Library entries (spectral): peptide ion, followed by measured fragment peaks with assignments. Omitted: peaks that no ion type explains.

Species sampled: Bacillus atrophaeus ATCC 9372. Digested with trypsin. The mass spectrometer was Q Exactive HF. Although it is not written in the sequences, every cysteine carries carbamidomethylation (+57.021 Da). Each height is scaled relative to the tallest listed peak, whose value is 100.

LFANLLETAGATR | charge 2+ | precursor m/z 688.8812
  120.081 (45) (Imm-F)
  175.119 (8) (y1+)
  186.087 (12) (int AN)
  200.139 (7) (int NL-CO)
  228.134 (5) (int NL)
  233.164 (53) (a2+)
  261.159 (46) (b2+)
  276.166 (5) (y2+)
  299.170 (12) (int ANL)
  332.196 (8) (b3+)
  333.155 (11) (int FAN)
  404.225 (14) (y4+)
  418.244 (6) (a4+)
  429.214 (6) (b4-NH3+)
  446.238 (15) (b4+)
  475.264 (13) (y5+)
  531.327 (7) (a5+)
  542.298 (9) (b5-NH3+)
  559.329 (11) (b5+)
  576.309 (33) (y6+)
  705.351 (77) (y7+)
  818.435 (100) (y8+)
  931.519 (28) (y9+)
  1045.560 (28) (y10+)
  1099.570 (6) (y11-NH3+)
  1116.600 (47) (y11+)
Match probability: 99%

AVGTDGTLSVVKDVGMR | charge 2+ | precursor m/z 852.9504
  143.118 (41) (a2+)
  175.118 (22) (y1+)
  462.249 (46) (y4+)
  577.274 (21) (y5+)
  631.347 (30) (y12++)
  767.895 (34) (y15++)
  804.435 (47) (y7+)
  990.534 (100) (y9+)
  1103.613 (41) (y10+)
  1376.720 (30) (y13+)
Match probability: 99%

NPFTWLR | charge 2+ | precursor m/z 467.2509
  70.066 (78) (Imm-P)
  86.097 (100) (Imm-L/I)
  87.055 (11) (a1+)
  120.081 (59) (Imm-F)
  159.091 (14) (Imm-W)
  175.119 (45) (y1+)
  184.107 (10) (a2+)
  195.076 (11) (b2-NH3+)
  212.103 (8) (b2+)
  217.132 (27) (int PF-CO)
  245.130 (11) (int PF)
  288.201 (29) (y2+)
  341.159 (8) (b3-H2O+)
  342.144 (10) (b3-NH3+)
  410.227 (12) (y6++)
  474.281 (53) (y3+)
  575.328 (90) (y4+)
  704.388 (7) (y5-H2O+)
  722.396 (41) (y5+)
Match probability: 99%